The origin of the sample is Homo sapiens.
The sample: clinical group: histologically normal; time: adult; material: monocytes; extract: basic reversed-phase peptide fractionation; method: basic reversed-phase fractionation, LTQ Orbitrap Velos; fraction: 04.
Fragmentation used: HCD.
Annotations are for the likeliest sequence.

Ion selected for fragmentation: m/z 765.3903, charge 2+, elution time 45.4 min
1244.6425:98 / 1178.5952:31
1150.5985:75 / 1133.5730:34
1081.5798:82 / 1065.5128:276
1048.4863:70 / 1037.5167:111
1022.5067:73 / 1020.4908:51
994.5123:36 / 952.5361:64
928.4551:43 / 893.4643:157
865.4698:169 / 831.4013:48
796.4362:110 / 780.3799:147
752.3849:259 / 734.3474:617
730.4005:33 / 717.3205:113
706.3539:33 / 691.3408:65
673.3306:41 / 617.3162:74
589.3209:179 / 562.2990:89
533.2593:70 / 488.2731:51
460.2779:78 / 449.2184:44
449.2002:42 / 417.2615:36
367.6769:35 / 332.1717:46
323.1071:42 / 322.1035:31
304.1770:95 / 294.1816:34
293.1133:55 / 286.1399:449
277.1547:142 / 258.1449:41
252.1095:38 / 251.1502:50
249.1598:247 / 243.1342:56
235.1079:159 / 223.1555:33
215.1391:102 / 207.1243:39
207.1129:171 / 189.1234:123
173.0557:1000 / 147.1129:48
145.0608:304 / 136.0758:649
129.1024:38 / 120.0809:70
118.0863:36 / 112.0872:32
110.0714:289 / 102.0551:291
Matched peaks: y1 +V (118.09), y2 +A (189.12), y7 (796.44), y8 +R (952.54), y9 +E (1081.58), y10 +Y (1244.64), b1 +[Carbamyl]-E (173.06), b2 +L (286.14), b3 +Y (449.20), b5 +ER (734.35), b6 +P (831.40), b7 +P (928.46), b8 +H (1065.51), b8(2+) (533.26), b9 +L (1178.60), b5-NH3 (717.32), b8-NH3 (1048.49), a1 (145.06), a2 (258.14), a5 (706.35), a8 (1037.52), a9 (1150.60), internal-YA-CO (207.11), internal-HL-CO (223.16), internal-YA (235.11), internal-LY-CO (249.16), internal-HL (251.15), internal-LY (277.15), internal-YE (293.11), internal-PPH (332.17), internal-RPPH (488.27), internal-LYER (562.30), Imm-E (102.06), Imm-H (110.07), Imm-R-NH3 (112.09), Imm-Y (136.08)
Rank 1: [Carbamyl]-ELYERPPHLYAV (99%)
Monoisotopic mass: 1528.7674 Da
Bonds covered: 11 of 11
From protein: Unconventional myosin-Ig (MYO1G, B0I1T2)
Species: Homo sapiens
Residues the ladder does not order: none